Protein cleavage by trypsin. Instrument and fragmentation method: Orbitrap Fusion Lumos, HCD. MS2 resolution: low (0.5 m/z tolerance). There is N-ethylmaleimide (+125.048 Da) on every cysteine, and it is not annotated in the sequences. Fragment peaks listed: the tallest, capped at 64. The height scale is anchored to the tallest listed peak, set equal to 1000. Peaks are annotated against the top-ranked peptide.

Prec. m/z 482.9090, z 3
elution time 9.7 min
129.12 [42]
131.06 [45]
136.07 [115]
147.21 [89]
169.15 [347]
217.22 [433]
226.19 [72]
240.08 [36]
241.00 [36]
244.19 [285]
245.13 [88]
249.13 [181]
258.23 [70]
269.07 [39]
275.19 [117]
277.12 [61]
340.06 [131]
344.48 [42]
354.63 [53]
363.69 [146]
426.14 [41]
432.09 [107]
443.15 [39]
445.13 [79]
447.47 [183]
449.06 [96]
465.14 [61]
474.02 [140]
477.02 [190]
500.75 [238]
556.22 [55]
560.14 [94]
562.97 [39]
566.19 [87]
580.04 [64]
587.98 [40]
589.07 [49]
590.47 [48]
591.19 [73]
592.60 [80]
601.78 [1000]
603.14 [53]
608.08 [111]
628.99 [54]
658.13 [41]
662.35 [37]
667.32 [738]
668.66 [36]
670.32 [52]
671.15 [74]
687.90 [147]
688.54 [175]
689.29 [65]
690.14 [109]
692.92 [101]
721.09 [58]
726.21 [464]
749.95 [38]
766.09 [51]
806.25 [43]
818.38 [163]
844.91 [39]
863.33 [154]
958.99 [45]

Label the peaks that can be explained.
147.21 -> y1 +K, 244.19 -> y2 +P, 726.21 -> y6, 363.69 -> y6++, 863.33 -> y7 +H, 432.09 -> y7++, 500.75 -> y8++ +H, 601.78 -> y10++ +AM, 667.32 -> y11++ +M, 818.38 -> b7, 129.12 -> y1-H2O, 226.19 -> y2-H2O, 217.22 -> a2, 566.19 -> y9++ or b5-H2O, 477.02 -> prec-H2O+++

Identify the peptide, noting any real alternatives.
LMAMHHPFTHPK
Probability: 99%

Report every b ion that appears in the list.
b7.